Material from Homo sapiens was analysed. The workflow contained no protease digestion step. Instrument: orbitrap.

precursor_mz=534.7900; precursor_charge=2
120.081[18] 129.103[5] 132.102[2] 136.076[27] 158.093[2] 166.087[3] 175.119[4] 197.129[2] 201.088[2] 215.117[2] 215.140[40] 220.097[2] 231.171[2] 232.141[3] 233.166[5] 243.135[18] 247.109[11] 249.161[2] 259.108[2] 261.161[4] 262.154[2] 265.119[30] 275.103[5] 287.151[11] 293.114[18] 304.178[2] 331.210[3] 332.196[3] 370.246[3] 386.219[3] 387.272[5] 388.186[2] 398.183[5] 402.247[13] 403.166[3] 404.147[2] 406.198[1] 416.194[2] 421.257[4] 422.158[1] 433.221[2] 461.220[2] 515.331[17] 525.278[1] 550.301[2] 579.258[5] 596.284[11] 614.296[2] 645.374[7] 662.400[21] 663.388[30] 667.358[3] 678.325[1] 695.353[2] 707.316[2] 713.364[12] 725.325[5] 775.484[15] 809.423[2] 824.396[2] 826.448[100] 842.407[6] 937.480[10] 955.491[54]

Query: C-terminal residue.
L/I, leucine or isoleucine.

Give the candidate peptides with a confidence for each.
- IEYEFRVI | 0.99

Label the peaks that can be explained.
{"826.45": "y6+", "955.49": "y7+", "215.14": "a2+", "663.39": "y5+", "136.08": "imm(Y)", "243.14": "b2+", "120.08": "imm(F)", "596.28": "internal YEFR", "937.48": "b7+", "645.37": "y5-H2O+", "387.27": "y3+", "332.20": "y5++", "370.25": "y3-NH3+", "304.18": "internal FR", "433.22": "internal EFR", "388.19": "b3-H2O+", "132.10": "y1+", "404.15": "internal EYE-H2O", "809.42": "y6-NH3+", "231.17": "y2+", "422.16": "internal EYE", "406.20": "b3+"}
Further peaks fit a co-eluting peptide: EYIFLAVGR (2+, m/z 534.30): y1+ 175.12, y2+ 232.14, b2+ 293.11, y3+ 331.21, y4+ 402.25, y5+ 515.33, y6+ 662.40, y7+ 775.48